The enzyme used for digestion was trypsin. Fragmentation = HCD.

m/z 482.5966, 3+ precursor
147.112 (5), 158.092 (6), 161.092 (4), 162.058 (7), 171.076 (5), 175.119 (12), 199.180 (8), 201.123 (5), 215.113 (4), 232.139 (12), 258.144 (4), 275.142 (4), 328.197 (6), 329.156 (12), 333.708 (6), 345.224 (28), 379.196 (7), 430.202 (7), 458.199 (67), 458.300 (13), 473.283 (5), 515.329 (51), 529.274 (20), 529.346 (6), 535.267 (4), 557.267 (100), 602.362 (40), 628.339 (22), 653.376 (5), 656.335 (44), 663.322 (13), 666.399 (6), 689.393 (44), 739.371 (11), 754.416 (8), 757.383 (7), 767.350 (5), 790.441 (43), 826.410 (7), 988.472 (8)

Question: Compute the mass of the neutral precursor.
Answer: 1444.768 Da [(m/z − 1.00728) × 3].

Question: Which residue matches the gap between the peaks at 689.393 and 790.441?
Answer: Peak-to-peak difference 101.048; matches threonine (T), residue mass 101.048.

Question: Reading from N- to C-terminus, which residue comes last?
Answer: Arginine (R).

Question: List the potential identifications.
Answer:
1. RGDEVVTSSGILGR | 99%

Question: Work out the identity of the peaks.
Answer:
y1-NH3: 158.09
y1: 175.12
int. VT: 201.12
y2-NH3: 215.11
y2: 232.14
int. SGI: 258.14
y3-NH3: 328.20
b3: 329.16
y3: 345.22
b7^2: 379.20
a4: 430.20
b4: 458.20
y5: 515.33
a5: 529.27
b5: 557.27
y6: 602.36
a6: 628.34
b6: 656.34
y7: 689.39
b7-H2O: 739.37
b7: 757.38
y8: 790.44
b8-H2O: 826.41
b10: 988.47

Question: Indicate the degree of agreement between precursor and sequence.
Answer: The calculated value is m/z 482.5951, and the resulting error is +3.2 ppm.

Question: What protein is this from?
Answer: Sec translocon accessory complex subunit YajC (B9G79_08015, A0A1Z3N7U9, Bdellovibrio bacteriovorus), residues 65 to 78 (shared; other genes: 1).

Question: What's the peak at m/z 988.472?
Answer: The peak at m/z 988.472 is the ion b10, which here means the first 10 residues (RGDEVVTSSG), charge 1+.